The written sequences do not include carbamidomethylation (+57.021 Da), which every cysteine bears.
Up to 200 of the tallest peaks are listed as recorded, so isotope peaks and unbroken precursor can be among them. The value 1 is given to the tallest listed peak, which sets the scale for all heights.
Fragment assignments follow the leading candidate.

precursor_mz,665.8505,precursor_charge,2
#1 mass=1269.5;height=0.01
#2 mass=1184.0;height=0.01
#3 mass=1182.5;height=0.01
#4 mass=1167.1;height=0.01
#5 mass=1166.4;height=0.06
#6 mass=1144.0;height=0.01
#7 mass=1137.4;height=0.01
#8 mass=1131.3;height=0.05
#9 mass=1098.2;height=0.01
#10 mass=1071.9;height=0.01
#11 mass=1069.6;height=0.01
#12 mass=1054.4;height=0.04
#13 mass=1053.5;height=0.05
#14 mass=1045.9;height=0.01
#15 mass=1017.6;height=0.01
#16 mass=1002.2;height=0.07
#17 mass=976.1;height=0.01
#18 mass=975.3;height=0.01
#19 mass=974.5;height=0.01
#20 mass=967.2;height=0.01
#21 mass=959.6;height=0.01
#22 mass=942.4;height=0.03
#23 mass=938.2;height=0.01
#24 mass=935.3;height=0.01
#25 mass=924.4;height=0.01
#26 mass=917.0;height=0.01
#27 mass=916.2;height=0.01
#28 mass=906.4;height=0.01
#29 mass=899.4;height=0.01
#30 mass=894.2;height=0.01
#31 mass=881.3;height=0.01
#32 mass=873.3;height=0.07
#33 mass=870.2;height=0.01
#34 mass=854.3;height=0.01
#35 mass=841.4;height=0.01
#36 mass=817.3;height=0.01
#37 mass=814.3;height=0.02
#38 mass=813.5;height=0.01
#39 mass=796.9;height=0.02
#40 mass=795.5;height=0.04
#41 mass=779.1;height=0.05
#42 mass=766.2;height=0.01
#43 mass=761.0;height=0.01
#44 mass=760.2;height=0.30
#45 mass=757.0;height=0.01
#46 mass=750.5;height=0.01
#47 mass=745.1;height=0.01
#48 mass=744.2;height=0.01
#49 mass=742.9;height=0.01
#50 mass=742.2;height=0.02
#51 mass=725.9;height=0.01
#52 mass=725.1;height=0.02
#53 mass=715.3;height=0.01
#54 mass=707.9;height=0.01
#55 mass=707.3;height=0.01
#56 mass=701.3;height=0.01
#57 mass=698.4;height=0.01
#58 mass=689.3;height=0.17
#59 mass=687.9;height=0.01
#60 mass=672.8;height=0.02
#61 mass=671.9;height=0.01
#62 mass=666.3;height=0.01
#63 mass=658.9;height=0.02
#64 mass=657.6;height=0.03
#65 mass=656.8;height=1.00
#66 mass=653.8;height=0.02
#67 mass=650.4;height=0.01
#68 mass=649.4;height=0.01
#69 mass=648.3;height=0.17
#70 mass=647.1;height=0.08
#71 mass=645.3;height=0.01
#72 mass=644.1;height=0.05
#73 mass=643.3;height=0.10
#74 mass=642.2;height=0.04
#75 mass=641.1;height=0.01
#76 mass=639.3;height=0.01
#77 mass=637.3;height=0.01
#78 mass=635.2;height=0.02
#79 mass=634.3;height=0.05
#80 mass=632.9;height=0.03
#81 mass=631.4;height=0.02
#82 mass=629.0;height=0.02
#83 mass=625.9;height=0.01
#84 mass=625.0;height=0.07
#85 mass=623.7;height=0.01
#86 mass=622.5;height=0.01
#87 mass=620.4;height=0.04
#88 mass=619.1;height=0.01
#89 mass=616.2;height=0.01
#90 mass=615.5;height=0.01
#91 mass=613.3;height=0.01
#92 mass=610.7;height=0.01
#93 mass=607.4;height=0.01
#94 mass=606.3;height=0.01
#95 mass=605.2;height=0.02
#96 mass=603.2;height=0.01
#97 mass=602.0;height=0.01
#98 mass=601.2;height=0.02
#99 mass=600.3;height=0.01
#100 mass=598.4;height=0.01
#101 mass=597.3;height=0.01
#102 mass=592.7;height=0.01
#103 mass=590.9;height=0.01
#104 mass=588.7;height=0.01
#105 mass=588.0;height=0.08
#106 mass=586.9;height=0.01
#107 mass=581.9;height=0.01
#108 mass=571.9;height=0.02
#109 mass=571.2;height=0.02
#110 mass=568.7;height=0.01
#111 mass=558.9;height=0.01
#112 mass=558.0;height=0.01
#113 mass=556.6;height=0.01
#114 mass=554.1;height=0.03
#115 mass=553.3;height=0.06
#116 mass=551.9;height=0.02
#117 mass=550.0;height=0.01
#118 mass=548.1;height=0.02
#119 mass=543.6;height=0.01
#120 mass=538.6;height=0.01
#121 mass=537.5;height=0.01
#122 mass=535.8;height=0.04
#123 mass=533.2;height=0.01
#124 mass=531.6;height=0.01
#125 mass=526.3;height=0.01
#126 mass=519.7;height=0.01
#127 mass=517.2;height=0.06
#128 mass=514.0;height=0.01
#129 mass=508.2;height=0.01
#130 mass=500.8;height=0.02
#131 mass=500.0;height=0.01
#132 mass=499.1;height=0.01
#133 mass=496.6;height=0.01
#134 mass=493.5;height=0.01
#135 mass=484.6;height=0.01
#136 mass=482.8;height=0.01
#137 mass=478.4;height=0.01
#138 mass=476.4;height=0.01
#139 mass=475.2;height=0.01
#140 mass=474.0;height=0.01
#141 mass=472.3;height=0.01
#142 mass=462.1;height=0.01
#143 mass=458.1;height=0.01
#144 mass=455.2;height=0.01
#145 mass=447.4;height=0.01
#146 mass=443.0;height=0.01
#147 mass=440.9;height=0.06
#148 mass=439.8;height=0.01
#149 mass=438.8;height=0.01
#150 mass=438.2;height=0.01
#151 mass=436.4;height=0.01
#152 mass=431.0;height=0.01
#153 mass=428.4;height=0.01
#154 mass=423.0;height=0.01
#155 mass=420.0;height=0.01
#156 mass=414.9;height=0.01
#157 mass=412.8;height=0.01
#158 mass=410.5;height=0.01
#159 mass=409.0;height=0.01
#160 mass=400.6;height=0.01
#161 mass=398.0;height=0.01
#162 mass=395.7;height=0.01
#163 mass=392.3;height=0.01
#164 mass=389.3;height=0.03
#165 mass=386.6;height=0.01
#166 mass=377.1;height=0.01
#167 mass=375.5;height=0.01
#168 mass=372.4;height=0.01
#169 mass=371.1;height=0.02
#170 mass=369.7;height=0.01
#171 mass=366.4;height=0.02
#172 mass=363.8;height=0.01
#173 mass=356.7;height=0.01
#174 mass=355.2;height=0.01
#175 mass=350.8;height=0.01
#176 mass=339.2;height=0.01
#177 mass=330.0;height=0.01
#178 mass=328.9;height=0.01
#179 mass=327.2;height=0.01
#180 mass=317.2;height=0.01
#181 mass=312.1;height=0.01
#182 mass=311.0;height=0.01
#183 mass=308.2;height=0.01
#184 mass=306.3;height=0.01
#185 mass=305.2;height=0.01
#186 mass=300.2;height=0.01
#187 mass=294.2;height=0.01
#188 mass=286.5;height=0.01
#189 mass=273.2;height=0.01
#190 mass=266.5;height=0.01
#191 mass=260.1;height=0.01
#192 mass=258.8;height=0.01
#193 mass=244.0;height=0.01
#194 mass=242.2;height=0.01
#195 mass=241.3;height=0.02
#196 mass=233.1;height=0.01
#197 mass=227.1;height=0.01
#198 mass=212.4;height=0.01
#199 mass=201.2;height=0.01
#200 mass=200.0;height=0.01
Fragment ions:
389.3 → y3+ +ELK
517.2 → y4+ +Q
689.3 → y6+ +TA
760.2 → y7+ +A
873.3 → y8+ +L
1131.3 → y10+ +EE
642.2 → b6+
814.3 → b8+ +TA
942.4 → b9+ +Q
742.2 → y7-H2O+
440.9 → b4-NH3+
553.3 → b5-H2O+
625.0 → b6-NH3+
1053.5 → b10-H2O+
1166.4 → b11-H2O+
656.8 → parent-H2O++
625.9 → b6-NH3+ M+1
761.0 → y7+ M+1
Peptide matches:
* QAEELATAQELK | 0.99
Mods: none; Elemental formula: C56H95N15O22; Intensity explained: 48%; Bonds covered: 6 of 11; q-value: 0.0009; Species: Trichococcus patagoniensis; Measured neutral mass: 1329.686 Da

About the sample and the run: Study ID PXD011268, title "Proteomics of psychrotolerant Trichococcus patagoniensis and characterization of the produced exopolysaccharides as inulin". The sample was taken from Trichococcus patagoniensis. Conditions of this sample: strain: DSM 18806T; material: cells; treatment: growth at 30 °C; extract: French press lysate, in-gel tryptic digest; fraction: gel slice d. Peptides were produced with trypsin as the protease. The peptide ions were fragmented by CID; the mass spectrometer was LTQ Orbitrap. Fragment tolerance: 0.5 m/z.